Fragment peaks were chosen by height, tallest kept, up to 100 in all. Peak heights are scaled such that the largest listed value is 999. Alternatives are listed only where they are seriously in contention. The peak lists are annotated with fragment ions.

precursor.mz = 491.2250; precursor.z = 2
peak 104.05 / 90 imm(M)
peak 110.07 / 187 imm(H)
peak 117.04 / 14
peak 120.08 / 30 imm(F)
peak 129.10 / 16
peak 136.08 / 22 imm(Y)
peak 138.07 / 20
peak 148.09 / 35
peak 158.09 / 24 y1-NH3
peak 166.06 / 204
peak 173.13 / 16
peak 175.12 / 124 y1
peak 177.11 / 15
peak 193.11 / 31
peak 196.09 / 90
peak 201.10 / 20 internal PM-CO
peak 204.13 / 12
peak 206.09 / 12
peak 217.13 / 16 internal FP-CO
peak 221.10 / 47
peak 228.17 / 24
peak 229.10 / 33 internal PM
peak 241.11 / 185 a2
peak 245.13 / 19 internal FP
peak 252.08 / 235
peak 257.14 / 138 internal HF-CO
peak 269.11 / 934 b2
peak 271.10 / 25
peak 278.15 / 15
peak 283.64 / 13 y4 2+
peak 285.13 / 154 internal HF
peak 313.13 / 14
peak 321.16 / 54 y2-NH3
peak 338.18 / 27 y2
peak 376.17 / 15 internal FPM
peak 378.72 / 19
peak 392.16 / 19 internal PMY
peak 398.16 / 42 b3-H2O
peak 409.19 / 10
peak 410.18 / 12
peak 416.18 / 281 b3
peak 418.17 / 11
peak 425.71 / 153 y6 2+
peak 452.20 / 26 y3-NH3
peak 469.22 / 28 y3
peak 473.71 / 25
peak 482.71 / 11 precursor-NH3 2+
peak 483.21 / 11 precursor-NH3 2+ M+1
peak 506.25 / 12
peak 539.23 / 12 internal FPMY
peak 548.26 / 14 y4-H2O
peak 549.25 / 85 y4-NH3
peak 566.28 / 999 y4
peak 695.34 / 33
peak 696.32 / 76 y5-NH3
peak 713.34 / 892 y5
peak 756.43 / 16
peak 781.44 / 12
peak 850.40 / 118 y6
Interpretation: MHFPMYR - almost certain, 99%
Formula: C45H64N12O9S2 | Theoretical neutral mass: 980.4361 Da | Matched intensity: 83% | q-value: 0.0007 | Source protein: Clusterin (CLU, Q29482) | Protein positions: 230-236 | Protein's organism: Equus caballus | Measured neutral mass: 980.435 Da | Order not fixed by the main ion series: none

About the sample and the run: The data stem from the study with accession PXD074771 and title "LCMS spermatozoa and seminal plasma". Organism of origin: Equus caballus. Ejaculates separated into seminal plasma and sperm pellet; proteins digested and analysed by Vanquish nanoLC with Orbitrap Exploris 240 in DDA mode; Sequest HT search against horse UniProt proteome, 1% FDR. Experimental condition: material: seminal plasma. Proteolysis was carried out with trypsin. Fragmentation mode: HCD.